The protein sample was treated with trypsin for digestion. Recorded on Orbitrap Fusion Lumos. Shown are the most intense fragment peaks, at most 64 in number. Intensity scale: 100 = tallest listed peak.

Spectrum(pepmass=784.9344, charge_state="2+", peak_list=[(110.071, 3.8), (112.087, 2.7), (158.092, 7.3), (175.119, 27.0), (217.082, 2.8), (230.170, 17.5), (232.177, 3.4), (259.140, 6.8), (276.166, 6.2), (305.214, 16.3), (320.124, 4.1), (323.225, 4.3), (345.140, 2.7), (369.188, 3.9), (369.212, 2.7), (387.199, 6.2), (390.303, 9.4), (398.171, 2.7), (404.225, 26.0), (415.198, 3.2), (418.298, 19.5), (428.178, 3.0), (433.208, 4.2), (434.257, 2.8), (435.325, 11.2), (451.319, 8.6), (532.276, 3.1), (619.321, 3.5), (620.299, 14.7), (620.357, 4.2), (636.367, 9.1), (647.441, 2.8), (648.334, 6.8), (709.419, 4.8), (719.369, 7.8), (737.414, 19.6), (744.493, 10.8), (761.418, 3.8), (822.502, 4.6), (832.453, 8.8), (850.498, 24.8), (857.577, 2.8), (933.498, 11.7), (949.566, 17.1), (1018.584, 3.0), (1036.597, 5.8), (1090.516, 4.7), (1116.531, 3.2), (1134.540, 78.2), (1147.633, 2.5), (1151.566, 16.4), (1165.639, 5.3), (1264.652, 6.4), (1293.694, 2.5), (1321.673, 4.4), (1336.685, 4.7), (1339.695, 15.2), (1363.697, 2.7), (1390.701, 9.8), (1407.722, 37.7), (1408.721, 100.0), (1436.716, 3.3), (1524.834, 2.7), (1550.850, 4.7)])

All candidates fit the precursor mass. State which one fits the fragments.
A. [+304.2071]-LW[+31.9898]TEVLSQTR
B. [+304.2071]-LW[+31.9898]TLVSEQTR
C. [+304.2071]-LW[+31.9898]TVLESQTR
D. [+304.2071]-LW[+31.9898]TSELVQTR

Option B: [+304.2071]-LW[+31.9898]TLVSEQTR.

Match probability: 0.90
Fragment ions: 112.09 is imm. R-NH3 | 158.09 is y1-NH3+ | 175.12 is y1+ | 217.08 is int(SE) | 259.14 is y2-NH3+ | 276.17 is y2+ | 305.21 is cleaved tag | 320.12 is int(W[+31.9898]T) | 345.14 is int(SEQ) | 387.20 is y3-NH3+ | 390.30 is a1+ | 404.23 is y3+ | 415.20 is int(W[+31.9898]TL-H2O) | 418.30 is b1+ | 433.21 is int(W[+31.9898]TL) | 532.28 is int(W[+31.9898]TLV) | 620.30 is y5+ | 636.37 is b2+ | 709.42 is a3+ | 719.37 is y6+ | 737.41 is b3+ | 822.50 is a4+ | 832.45 is y7+ | 850.50 is b4+ | 933.50 is y8+ | 949.57 is b5+ | 1018.58 is b6-H2O+ | 1036.60 is b6+ | 1134.54 is y9-NH3+ | 1147.63 is b7-H2O+ | 1151.57 is y9+ | 1165.64 is b7+ | 1293.69 is b8+